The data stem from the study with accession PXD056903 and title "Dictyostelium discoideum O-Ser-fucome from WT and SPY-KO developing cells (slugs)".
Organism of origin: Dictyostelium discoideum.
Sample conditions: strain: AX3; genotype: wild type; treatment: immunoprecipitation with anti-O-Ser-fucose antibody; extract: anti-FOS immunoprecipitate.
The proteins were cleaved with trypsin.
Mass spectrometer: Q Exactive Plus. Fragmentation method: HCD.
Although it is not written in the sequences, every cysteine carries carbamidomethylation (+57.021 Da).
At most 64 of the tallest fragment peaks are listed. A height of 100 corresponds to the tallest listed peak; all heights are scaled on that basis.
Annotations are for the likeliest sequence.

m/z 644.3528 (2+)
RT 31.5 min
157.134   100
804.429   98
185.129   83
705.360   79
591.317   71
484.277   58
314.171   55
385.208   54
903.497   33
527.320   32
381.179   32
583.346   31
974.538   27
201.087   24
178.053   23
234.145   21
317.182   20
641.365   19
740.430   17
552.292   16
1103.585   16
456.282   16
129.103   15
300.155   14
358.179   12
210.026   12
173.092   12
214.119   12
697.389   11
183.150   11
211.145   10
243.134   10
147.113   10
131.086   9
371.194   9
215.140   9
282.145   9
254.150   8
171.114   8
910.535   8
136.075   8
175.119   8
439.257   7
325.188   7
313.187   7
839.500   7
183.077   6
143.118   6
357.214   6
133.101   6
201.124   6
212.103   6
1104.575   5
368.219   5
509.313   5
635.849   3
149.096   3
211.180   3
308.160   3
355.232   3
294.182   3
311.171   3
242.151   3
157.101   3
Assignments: 147.113 -> y1 +K; 234.145 -> y2 +S; 381.179 -> y3 +M(ox); 591.317 -> y5 +PI; 705.360 -> y6 +N; 804.429 -> y7 +V; 903.497 -> y8 +V; 974.538 -> y9 +A; 1103.585 -> y10 +E; 552.292 -> y10^2+; 185.129 -> b2 +AL; 314.171 -> b3 +E; 385.208 -> b4 +A; 484.277 -> b5 +V; 583.346 -> b6 +V; 697.389 -> b7 +N; 129.103 -> y1-H2O; 317.182 -> y3-CH4SO; 527.320 -> y5-CH4SO; 641.365 -> y6-CH4SO; 740.430 -> y7-CH4SO; 839.500 -> y8-CH4SO; 910.535 -> y9-CH4SO; 157.134 -> a2; 357.214 -> a4; 456.282 -> a5; 143.118 -> int. AV-CO; 171.114 -> int. AV; 173.092 -> int. EA-CO; 183.077 -> int. EA-H2O; 183.150 -> int. PI-CO; 201.087 -> int. EA; 211.145 -> int. PI; 212.103 -> int. NP; 214.119 -> int. VN; 215.140 -> int. LE-CO; 243.134 -> int. LE; 282.145 -> int. EAV-H2O; 300.155 -> int. EAV; 311.171 -> int. VNP; 313.187 -> int. VVN; 325.188 -> int. NPI; 358.179 -> int. PIM(ox)
Possible identities:
* ALEAVVNPIM(ox)SK, probability 99%
Modifications: oxidation on M10; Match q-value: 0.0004; Protein: Heat shock cognate 70 kDa protein 1 (hspB, P36415); Position in protein: 596-607; Order not shown by the fragments: A1-L2, P8-I9